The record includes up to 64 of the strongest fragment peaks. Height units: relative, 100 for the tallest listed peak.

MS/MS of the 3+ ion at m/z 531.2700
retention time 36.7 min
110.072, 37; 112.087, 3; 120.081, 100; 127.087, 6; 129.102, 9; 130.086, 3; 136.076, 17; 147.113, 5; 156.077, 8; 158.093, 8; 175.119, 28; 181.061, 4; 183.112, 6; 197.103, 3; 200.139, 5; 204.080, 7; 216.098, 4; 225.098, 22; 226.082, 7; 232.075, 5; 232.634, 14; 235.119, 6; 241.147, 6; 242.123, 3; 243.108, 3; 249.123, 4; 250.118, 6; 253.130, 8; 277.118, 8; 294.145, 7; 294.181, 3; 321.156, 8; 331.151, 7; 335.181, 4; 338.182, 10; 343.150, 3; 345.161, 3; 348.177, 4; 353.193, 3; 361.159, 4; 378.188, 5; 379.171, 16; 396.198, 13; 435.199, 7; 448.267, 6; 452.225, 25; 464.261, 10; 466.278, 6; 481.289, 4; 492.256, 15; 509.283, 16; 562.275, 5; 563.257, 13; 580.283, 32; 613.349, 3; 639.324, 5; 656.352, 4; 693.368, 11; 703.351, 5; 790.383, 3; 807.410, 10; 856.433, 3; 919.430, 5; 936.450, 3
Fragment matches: 147.113 y1 +K; 294.145 y2 +M[Oxidation]; 509.283 y4 +SK; 656.352 y5 +F; 807.410 b7; 936.450 b8 +E; 129.102 y1-H2O; 130.086 y1-NH3; 277.118 y2-NH3; 492.256 y4-NH3; 639.324 y5-NH3; 338.182 b3-H2O; 790.383 b7-NH3; 919.430 b8-NH3; 200.139 a2; 452.225 QVSH internal; 110.072 imm. H; 120.081 imm. F
Peptide matches:
1) NIQVSHQEFSKM[Oxidation]K	fairly high
Modified residues: oxidation on M12
Formula: C68H110N20O22S
Monoisotopic mass: 1590.7824 Da
Error: +3.6 ppm
Matched intensity: 43%
Bonds covered: 5 of 12
Observed mass: 1590.788 Da
Order not fixed by the main ion series: N1-Q7, S10-K11

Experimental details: For digestion, trypsin was used. Note that fragmentation was by HCD.